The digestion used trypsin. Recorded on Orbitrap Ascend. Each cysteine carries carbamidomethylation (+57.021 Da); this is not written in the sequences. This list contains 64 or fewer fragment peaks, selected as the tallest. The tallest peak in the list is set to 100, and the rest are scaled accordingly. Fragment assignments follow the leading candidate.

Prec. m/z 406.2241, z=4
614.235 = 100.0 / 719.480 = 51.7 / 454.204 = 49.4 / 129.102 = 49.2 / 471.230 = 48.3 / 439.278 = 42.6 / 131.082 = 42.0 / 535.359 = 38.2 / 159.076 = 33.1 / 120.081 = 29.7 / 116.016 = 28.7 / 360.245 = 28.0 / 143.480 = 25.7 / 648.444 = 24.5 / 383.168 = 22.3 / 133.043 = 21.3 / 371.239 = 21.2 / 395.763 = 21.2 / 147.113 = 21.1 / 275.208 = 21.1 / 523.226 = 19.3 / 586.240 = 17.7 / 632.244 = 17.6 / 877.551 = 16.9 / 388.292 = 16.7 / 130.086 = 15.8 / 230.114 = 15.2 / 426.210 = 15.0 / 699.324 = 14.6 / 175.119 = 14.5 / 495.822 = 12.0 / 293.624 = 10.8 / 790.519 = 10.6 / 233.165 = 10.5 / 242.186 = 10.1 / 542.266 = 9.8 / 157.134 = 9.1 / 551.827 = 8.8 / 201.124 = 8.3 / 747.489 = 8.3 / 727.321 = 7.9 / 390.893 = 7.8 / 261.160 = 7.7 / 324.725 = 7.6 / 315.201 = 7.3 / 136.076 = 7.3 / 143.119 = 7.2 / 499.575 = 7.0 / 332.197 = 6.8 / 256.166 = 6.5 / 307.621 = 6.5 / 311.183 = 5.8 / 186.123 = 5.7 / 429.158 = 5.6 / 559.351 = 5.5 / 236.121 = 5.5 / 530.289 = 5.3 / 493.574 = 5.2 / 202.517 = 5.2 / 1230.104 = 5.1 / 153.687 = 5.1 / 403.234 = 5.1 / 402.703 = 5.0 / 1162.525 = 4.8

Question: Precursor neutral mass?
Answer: Taking the proton mass 1.00728 off the m/z and then multiplying by 4 gives 1620.867 Da.

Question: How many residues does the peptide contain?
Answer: 14 residues in total.

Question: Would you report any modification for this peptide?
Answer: No, nothing to report.

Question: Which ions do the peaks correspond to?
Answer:
- 147.113: y1
- 275.208: y2
- 388.292: y3
- 535.359: y4
- 648.444: y5
- 324.725: y5++
- 719.480: y6
- 360.245: y6++
- 790.519: y7
- 395.763: y7++
- 877.551: y8
- 439.278: y8++
- 495.822: y9++
- 632.244: b5
- 129.102: y1-H2O
- 130.086: y1-NH3
- 383.168: b3-H2O
- 454.204: b4-H2O
- 614.235: b5-H2O
- 307.621: b5-H2O++
- 727.321: b6-H2O
- 131.082: internal SA-CO
- 159.076: internal SA
- 201.124: internal IS
- 230.114: internal SAA
- 233.165: internal LF-CO
- 242.186: internal IK
- 256.166: internal AAL
- 261.160: internal LF
- 332.197: internal ALF
- 403.234: internal AALF
- 120.081: F immonium
- 133.043: C(cam) immonium

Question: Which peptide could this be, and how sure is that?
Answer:
- EDRACISAALFIKK [99%]

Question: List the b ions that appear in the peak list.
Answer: b5.

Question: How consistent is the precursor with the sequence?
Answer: Computed m/z 406.2237, giving +0.9 ppm error.